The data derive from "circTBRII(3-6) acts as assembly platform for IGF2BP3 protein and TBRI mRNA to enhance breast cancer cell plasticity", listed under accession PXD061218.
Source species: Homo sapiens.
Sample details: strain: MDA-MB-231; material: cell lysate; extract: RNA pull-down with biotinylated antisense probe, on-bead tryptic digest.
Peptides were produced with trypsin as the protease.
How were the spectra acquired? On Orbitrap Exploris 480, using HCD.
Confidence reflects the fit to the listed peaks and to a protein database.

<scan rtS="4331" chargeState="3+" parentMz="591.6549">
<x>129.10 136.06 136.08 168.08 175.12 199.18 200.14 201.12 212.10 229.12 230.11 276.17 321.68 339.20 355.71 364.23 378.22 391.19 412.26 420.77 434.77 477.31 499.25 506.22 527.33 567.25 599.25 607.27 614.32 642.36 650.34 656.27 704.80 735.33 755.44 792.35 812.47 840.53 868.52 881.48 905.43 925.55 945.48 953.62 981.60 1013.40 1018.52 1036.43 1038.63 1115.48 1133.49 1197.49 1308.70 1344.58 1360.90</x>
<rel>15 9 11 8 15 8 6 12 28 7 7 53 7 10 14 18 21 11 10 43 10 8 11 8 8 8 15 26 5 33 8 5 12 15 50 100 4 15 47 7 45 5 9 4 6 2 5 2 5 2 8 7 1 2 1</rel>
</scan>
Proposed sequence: RKEIDLLLGQTDDTR (99%)
PTMs: none; Formula: C74H129N23O27; Intensity explained: 67%; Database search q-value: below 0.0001; Protein: U5 small nuclear ribonucleoprotein 200 kDa helicase (SNRNP200, O75643); Order not fixed by the main ion series: R1-I4
Fragment assignments: {"y7": 792.35, "y2": 276.17, "b6": 755.44, "b7": 868.52, "y8": 905.43, "b5": 642.36, "internal-QT-H2O": 212.10, "y5": 607.27, "b6++": 378.22, "a7": 840.53, "y6": 735.33, "y1": 175.12, "internal-ID-CO": 201.12, "y3": 391.19, "b7++": 434.77, "internal-LLGQ": 412.26, "y4": 506.22, "b4": 527.33, "b5++": 321.68, "internal-QT": 230.11, "internal-ID": 229.12, "b8": 981.60, "b9": 1038.63, "y9": 1018.52, "a8": 953.62}